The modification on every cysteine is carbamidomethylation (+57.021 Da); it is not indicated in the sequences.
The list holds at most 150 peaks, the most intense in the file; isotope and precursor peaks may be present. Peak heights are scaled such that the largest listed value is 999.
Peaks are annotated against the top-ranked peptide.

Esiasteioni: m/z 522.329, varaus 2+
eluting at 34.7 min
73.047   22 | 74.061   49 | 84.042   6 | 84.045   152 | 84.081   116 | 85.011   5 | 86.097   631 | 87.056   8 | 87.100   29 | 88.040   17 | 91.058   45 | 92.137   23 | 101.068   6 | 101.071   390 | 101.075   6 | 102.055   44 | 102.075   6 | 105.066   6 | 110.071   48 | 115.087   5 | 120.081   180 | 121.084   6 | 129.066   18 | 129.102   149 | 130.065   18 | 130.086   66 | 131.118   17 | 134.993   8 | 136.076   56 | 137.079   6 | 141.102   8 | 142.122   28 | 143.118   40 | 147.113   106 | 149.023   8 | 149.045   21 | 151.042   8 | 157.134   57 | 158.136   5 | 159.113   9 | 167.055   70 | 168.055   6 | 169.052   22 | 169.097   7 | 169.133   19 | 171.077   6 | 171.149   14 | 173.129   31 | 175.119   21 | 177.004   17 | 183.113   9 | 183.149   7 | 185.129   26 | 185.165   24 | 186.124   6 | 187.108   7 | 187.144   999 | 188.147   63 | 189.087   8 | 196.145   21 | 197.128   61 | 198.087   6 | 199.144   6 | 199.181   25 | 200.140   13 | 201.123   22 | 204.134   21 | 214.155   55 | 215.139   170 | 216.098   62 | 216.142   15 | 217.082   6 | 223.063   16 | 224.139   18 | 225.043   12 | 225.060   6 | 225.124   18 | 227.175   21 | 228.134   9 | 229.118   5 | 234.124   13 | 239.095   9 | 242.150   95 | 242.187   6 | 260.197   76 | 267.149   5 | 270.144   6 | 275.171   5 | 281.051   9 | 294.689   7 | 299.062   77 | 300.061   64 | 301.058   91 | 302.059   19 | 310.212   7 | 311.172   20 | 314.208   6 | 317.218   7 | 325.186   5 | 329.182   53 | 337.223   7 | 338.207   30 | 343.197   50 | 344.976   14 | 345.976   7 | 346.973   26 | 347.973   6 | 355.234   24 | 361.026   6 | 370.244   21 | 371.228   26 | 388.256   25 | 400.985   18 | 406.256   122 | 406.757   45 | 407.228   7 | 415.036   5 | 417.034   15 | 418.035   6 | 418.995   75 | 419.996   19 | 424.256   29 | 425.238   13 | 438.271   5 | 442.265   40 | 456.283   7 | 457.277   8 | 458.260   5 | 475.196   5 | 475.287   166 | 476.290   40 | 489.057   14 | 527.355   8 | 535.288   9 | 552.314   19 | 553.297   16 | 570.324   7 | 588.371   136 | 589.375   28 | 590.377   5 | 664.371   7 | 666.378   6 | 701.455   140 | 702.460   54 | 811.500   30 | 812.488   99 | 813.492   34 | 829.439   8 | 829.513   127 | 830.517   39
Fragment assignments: 147.113 -> y1 +K; 260.197 -> y2 +L; 388.256 -> y3 +Q; 475.287 -> y4 +S; 588.371 -> y5 +L; 294.689 -> y5(2+); 701.455 -> y6 +L; 829.513 -> y7 +Q; 215.139 -> b2 +TL; 343.197 -> b3 +Q; 456.283 -> b4 +L; 129.102 -> y1-H2O; 130.086 -> y1-NH3; 242.187 -> y2-H2O; 370.244 -> y3-H2O; 371.228 -> y3-NH3; 457.277 -> y4-H2O; 458.260 -> y4-NH3; 811.500 -> y7-H2O; 812.488 -> y7-NH3; 406.256 -> y7-H2O(2+); 197.128 -> b2-H2O; 325.186 -> b3-H2O; 438.271 -> b4-H2O; 74.061 -> a1; 187.144 -> a2; 173.129 -> internal LS-CO; 183.113 -> internal LS-H2O; 198.087 -> internal SQ-H2O; 199.181 -> internal LL-CO; 201.123 -> internal LS; 214.155 -> internal LQ-CO; 216.098 -> internal SQ; 227.175 -> internal LL; 242.150 -> internal LQ; 311.172 -> internal LSQ-H2O; 314.208 -> internal LLS; 329.182 -> internal LSQ; 355.234 -> internal LQL; 442.265 -> internal QLLS; 84.045 -> immonium Q-NH3; 84.081 -> immonium K-NH3; 86.097 -> immonium L/I; 101.071 -> immonium Q; 87.100 -> immonium L/I+i; 102.075 -> immonium Q+i; 188.147 -> a2+i; 216.142 -> b2+i; 406.757 -> y7-H2O(2+)+i; 476.290 -> y4+i; 589.375 -> y5+i; 590.377 -> y5+2i; 702.460 -> y6+i; 813.492 -> y7-NH3+i; 830.517 -> y7+i
Possible identities:
1. TLQLLSQLK (confidence 99%)
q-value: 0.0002
Source protein: Flavodoxin-like domain-containing protein (RIL182_04070, C7G947)
Observed mass: 1042.643 Da
Order not fixed by the main ion series: T1-L2

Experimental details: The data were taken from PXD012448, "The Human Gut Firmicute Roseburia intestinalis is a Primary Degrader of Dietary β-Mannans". Sample organism: Roseburia intestinalis L1-82. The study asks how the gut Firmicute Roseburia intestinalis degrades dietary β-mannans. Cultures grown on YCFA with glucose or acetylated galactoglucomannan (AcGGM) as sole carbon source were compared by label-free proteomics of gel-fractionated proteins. Enzyme: trypsin. Instrument used: Q Exactive. Fragmentation used: HCD.